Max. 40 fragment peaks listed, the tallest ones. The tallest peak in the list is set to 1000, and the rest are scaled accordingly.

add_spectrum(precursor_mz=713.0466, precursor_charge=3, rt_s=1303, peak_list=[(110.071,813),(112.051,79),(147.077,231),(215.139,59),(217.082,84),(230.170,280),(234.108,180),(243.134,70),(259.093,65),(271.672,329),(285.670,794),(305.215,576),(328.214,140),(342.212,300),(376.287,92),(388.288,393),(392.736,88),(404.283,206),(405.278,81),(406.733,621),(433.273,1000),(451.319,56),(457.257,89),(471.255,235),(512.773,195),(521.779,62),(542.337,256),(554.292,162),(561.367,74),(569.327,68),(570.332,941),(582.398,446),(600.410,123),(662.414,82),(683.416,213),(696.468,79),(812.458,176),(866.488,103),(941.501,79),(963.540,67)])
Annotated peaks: 110.071 [imm(H)] | 147.077 [y1] | 215.139 [int LE-CO] | 217.082 [y2-NH3] | 234.108 [y2] | 243.134 [int LE] | 259.093 [int EE] | 285.670 [b2++] | 305.215 [whole tag] | 342.212 [b3++] | 405.278 [a1] | 406.733 [b4++] | 433.273 [b1] | 471.255 [b5++] | 512.773 [b6-H2O++] | 521.779 [b6++] | 542.337 [a2] | 561.367 [int QK(tmtpro)] | 570.332 [b2] | 662.414 [int TQK(tmtpro)] | 683.416 [b3] | 812.458 [b4] | 866.488 [y5] | 941.501 [b5]
Putative peptide: (tmtpro)-QHLEETTQK(tmtpro)AESQ (99%)
Modified residues: a TMTpro tag on the N-terminus and a TMTpro tag on K9 | Precursor mass error: -6.0 ppm | Share of listed intensity explained: 73% | Cleavages seen: 9 of 12 | Species: Homo sapiens | Measured neutral mass: 2136.118 Da | Peptide ends: one end was not made by the enzyme

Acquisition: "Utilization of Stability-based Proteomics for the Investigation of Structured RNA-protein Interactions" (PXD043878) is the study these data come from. Material from Homo sapiens was analysed. Recorded for this sample: strain: LNCaP; material: nuclear lysate. Enzyme used for proteolysis: trypsin. The peptide ions were fragmented by HCD; the mass spectrometer was Orbitrap Exploris 480.